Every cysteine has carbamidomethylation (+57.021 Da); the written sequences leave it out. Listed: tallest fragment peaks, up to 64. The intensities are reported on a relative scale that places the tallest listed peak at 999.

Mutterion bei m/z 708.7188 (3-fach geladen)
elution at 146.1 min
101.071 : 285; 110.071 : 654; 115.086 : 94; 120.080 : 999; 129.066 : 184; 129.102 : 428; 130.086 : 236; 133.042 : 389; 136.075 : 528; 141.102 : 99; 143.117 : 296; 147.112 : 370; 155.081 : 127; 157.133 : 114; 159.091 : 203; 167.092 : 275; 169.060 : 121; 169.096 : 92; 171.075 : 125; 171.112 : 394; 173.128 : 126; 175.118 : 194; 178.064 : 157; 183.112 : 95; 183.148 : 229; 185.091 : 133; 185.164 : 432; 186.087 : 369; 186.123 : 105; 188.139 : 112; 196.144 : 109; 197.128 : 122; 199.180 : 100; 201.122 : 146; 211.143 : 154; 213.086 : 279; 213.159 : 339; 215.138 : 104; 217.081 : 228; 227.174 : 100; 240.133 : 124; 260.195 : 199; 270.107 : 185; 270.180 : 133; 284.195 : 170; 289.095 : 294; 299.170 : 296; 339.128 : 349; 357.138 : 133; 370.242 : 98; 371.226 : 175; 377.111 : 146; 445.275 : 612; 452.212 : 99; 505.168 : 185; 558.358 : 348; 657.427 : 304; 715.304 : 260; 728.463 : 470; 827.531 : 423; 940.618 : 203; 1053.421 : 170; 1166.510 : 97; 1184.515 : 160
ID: TDCQPLPDGSILVAVIGQLK
Conf.: confident
Mods: only the fixed ones | Formula: C93H158N24O30S | Calculated monoisotopic mass: 2123.1296 Da | Protein: NTF2-related export protein (bma-ran-4, A0A0J9XUC7) | Protein positions: 77-96 | Protein's organism: Brugia malayi | Observed mass: 2123.135 Da | Order not fixed by the main ion series: T1-D2, P5-L6, P7-I11, G17-Q18
Labelled peaks:
- 101.071: immonium Q
- 129.102: y1-H2O+
- 130.086: y1-NH3+
- 133.042: immonium C(cam)
- 147.112: y1+
- 217.081: b2+
- 260.195: y2+
- 270.107: int PDG
- 270.180: int VAV
- 284.195: int LVA
- 299.170: int IGQ
- 357.138: int PDGS
- 370.242: y3-H2O+
- 371.226: y3-NH3+
- 377.111: b3+
- 445.275: y4+
- 505.168: b4+
- 558.358: y5+
- 657.427: y6+
- 715.304: b6+
- 728.463: y7+
- 827.531: y8+
- 940.618: y9+
- 1053.421: b10-H2O+
- 1166.510: b11-H2O+
- 1184.515: b11+

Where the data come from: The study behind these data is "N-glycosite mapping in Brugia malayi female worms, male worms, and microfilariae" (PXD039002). Derived from Brugia malayi. Experimental condition: material: microfilariae; time: microfilariae; treatment: PNGase F deglycosylation in 18O water; extract: total tryptic peptides (no enrichment). Digestion was done with trypsin. Spectra were acquired by HCD fragmentation; the instrument was Q Exactive.